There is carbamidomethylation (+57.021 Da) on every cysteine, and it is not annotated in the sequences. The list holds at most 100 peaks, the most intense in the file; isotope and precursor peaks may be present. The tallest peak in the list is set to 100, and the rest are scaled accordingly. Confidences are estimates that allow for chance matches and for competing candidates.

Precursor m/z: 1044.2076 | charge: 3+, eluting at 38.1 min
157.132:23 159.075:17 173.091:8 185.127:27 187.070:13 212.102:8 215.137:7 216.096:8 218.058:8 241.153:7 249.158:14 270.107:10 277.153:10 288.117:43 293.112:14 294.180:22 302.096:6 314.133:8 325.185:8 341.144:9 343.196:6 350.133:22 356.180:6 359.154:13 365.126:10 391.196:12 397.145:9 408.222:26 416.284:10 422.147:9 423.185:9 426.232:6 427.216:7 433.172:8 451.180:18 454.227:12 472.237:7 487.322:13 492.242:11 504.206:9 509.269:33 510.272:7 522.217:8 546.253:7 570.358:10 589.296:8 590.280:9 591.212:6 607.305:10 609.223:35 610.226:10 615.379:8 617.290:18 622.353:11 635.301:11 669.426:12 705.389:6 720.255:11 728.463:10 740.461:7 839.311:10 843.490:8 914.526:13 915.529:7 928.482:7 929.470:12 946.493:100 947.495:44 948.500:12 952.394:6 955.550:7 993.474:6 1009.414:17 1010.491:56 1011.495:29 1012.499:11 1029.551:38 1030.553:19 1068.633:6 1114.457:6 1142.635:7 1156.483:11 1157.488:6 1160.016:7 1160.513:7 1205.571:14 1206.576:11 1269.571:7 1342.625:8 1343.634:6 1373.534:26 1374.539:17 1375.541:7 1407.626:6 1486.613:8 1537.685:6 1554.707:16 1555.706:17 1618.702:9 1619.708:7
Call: KQTLVVATNITM[Oxidation]LNDSENIN[Deamidated]ADIQAGLVK [90%]
Mods: oxidation on M12 and deamidation on N20; Calculated monoisotopic mass: 3129.6227 Da; Share of listed intensity explained: 14%; Bonds covered: 13 of 28; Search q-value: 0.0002; Order not fixed by the main ion series: K1-V5, T8-N9, T11-N18, G26-K29
Fragment annotation:
- y4, 416.284
- y5, 487.322
- b5, 570.358
- y6, 615.379
- b6, 669.426
- y7, 728.463
- b7, 740.461
- y8, 843.490
- y9, 914.526
- y9 isotope, 915.529
- b17-NH3++, 929.470
- b9, 955.550
- y10, 1029.551
- y10 isotope, 1030.553
- b10, 1068.633
- y11, 1142.635

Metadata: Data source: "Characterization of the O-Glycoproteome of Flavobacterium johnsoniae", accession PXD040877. The sample was prepared from Flavobacterium johnsoniae UW101. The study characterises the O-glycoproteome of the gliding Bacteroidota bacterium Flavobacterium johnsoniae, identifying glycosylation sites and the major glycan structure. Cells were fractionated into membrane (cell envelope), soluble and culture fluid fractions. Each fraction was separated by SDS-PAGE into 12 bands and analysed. Sample details: strain: UW101; material: soluble fraction; extract: SDS-PAGE gel bands, trypsin digest. Protein digestion was performed with trypsin. Instrument | Orbitrap Fusion Lumos.